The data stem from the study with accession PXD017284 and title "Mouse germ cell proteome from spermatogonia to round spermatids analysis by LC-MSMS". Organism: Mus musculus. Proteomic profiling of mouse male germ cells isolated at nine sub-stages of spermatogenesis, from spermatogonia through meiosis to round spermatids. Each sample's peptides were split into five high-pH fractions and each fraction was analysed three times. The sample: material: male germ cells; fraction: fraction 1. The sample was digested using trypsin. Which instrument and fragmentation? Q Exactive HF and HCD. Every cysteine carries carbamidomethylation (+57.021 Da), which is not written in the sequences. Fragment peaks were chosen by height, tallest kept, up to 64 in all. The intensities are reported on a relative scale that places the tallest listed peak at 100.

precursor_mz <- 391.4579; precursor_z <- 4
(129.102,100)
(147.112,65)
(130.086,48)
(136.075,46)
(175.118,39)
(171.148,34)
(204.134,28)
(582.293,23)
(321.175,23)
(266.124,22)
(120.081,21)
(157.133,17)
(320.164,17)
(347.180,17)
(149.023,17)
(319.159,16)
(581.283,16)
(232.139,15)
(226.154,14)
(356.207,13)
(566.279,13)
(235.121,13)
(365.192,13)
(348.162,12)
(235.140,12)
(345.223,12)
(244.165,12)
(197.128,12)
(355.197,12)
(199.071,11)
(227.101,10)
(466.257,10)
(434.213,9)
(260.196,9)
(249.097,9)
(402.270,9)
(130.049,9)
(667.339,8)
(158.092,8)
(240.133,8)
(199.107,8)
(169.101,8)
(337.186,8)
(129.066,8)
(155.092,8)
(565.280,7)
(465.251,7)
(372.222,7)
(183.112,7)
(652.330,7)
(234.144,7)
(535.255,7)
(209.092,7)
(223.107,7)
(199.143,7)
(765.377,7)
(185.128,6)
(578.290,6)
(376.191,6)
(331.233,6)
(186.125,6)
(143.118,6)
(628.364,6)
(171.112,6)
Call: HQVSEPKEPEAAIK
Estimated probability: 0.99
Competing matches: none
PTMs: none; Elemental formula: C68H111N19O23; Calculated monoisotopic mass: 1561.8100 Da; Mass error: -4.8 ppm; Cleavages seen: 7 of 13; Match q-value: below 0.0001; Precursor neutral mass: 1561.802 Da; Residues the ladder does not order: H1-Q2, S4-E8, P9-E10
Ions assigned:
(129.102,100) = y1-H2O
(147.112,65) = y1
(130.086,48) = y1-NH3
(136.075,46) = n/a
(175.118,39) = n/a
(171.148,34) = n/a
(204.134,28) = n/a
(582.293,23) = n/a
(321.175,23) = n/a
(266.124,22) = b2
(120.081,21) = n/a
(157.133,17) = n/a
(320.164,17) = n/a
(347.180,17) = b3-H2O
(149.023,17) = n/a
(319.159,16) = n/a
(581.283,16) = b10^2
(232.139,15) = n/a
(226.154,14) = n/a
(356.207,13) = n/a
(566.279,13) = n/a
(235.121,13) = n/a
(365.192,13) = b3
(348.162,12) = b3-NH3
(235.140,12) = n/a
(345.223,12) = n/a
(244.165,12) = n/a
(197.128,12) = n/a
(355.197,12) = int. EPK
(199.071,11) = n/a
(227.101,10) = n/a
(466.257,10) = n/a
(434.213,9) = b4-H2O
(260.196,9) = y2
(249.097,9) = b2-NH3
(402.270,9) = y4
(130.049,9) = n/a
(667.339,8) = n/a
(158.092,8) = n/a
(240.133,8) = n/a
(199.107,8) = n/a
(169.101,8) = n/a
(337.186,8) = int. EPK-H2O
(129.066,8) = n/a
(155.092,8) = n/a
(565.280,7) = n/a
(465.251,7) = n/a
(372.222,7) = n/a
(183.112,7) = n/a
(652.330,7) = int. PKEPEA
(234.144,7) = n/a
(535.255,7) = n/a
(209.092,7) = n/a
(223.107,7) = n/a
(199.143,7) = n/a
(765.377,7) = n/a
(185.128,6) = n/a
(578.290,6) = n/a
(376.191,6) = n/a
(331.233,6) = y3
(186.125,6) = n/a
(143.118,6) = n/a
(628.364,6) = y6
(171.112,6) = n/a